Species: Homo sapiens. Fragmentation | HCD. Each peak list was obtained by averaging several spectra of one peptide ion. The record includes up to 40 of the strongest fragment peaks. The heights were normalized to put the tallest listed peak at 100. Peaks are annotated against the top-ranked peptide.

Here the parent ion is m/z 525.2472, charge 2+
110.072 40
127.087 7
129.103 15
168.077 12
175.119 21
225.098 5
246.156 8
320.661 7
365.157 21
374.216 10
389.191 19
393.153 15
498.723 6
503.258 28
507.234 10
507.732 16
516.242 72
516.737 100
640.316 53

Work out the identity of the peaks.
175.119 is y1 +R, 246.156 is y2 +A, 374.216 is y3 +Q, 503.258 is y4 +E, 640.316 is y5 +H, 320.661 is y5^2, 389.191 is y6^2 +H, 168.077 is b2-H2O, 393.153 is b4-NH3, 516.242 is precursor-H2O^2, 516.737 is precursor-NH3^2, 225.098 is int. SH, 110.072 is imm(H)

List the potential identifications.
QGSHHEQAR [high, 99%]

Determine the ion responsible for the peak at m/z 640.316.
m/z 640.316 is due to y5, that is, the last 5 residues (HEQAR), charge 1+.

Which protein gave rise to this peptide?
Filaggrin (FLG, P20930), residues 493 to 501.